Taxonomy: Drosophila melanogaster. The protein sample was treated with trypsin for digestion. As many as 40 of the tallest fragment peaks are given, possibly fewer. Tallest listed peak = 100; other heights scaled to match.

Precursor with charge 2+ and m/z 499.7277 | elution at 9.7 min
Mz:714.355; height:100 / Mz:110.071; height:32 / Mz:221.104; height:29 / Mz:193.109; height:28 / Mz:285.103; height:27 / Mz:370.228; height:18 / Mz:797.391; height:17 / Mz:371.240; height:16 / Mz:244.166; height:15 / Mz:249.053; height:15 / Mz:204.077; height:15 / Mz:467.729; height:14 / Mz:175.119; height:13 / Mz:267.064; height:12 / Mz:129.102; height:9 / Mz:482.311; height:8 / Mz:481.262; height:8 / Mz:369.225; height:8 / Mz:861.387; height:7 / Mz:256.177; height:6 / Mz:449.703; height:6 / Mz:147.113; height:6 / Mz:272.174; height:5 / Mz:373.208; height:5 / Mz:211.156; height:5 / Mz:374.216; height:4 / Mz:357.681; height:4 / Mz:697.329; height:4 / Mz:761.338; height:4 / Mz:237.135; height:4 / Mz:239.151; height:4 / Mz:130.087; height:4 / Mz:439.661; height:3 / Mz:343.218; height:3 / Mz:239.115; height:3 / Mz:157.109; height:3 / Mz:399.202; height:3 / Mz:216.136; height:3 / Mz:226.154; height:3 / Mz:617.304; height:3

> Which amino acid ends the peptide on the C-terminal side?
Arginine [R].

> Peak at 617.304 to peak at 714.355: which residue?
It works out to 97.051, which fits proline (P) (residue mass 97.053).

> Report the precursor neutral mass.
Take the m/z, subtract 1.00728, multiply what remains by 2, and you get 997.441 Da.

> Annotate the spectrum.
175.12 y(1) +R, 374.22 y(3) +QA, 617.30 y(5) +NE, 714.36 y(6) +P, 357.68 y(6)++, 861.39 y(7) +M[Oxidation], 285.10 b(2) +HM[Oxidation], 157.11 y(1)-H2O, 697.33 y(6)-NH3, 797.39 y(7)-CH4SO, 221.10 b(2)-CH4SO, 467.73 p-CH4SO++, 110.07 imm(H)

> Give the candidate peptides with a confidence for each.
HM[Oxidation]PNEQAR (99%)